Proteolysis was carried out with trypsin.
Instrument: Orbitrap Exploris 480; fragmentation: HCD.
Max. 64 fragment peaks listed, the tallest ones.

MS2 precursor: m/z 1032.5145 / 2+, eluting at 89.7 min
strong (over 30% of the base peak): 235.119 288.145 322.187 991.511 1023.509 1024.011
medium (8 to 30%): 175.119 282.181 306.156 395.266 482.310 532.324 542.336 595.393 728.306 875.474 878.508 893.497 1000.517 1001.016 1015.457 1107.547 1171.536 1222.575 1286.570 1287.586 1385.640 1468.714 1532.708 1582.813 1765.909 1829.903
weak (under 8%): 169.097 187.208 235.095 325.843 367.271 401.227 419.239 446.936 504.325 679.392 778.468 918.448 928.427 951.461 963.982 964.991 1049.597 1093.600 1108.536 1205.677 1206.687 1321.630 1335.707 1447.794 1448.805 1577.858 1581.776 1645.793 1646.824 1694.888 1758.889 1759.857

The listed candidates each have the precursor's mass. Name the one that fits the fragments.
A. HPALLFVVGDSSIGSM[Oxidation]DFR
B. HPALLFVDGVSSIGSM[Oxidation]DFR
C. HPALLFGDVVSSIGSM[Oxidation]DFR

B; HPALLFVDGVSSIGSM[Oxidation]DFR.

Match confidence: 0.99
Peak labels: 169.10 -> int(PA); 175.12 -> y1; 235.12 -> b2; 282.18 -> int(PAL); 288.15 -> b3-H2O; 306.16 -> b3; 322.19 -> y2; 395.27 -> int(PALL); 401.23 -> b4-H2O; 419.24 -> b4; 532.32 -> b5; 542.34 -> int(PALLF); 679.39 -> b6; 728.31 -> y6; 778.47 -> b7; 875.47 -> b8-H2O; 893.50 -> b8; 928.43 -> y8; 951.46 -> y9-CH4SO; 963.98 -> y18++; 1000.52 -> p-CH4SO++; 1001.02 -> p-CH4SO++ M+1; 1015.46 -> y9; 1023.51 -> p-H2O++; 1024.01 -> p-NH3++; 1049.60 -> b10; 1107.55 -> y11-CH4SO; 1171.54 -> y11; 1222.58 -> y12-CH4SO; 1286.57 -> y12; 1385.64 -> y13; 1468.71 -> y14-CH4SO; 1532.71 -> y14; 1645.79 -> y15; 1694.89 -> y16-CH4SO; 1758.89 -> y16; 1765.91 -> y17-CH4SO; 1829.90 -> y17